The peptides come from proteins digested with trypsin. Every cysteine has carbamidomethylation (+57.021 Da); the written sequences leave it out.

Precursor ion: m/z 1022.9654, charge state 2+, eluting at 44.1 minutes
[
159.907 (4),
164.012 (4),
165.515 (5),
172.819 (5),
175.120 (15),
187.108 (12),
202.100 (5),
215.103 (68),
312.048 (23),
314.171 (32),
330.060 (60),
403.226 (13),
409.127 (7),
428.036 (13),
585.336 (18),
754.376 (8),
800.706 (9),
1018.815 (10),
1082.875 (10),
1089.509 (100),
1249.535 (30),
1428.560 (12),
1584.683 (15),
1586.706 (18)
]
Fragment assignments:
175.120: y1 +R
403.226: y3 +VE
1089.509: y9
1249.535: y10 +C
1584.683: y13 +PTH
215.103: b2 +DV
314.171: b3 +V
187.108: a2
ID: DVVFPTHCPVCQSDVER
Confidence: highly likely, 90%
Molecular formula: C86H133N25O29S2 | Intensity explained: 58% | Bond coverage: 7 of 16 | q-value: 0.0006 | Order taken from the database: D1-V2, P5-H7, P9-D14, V15-E16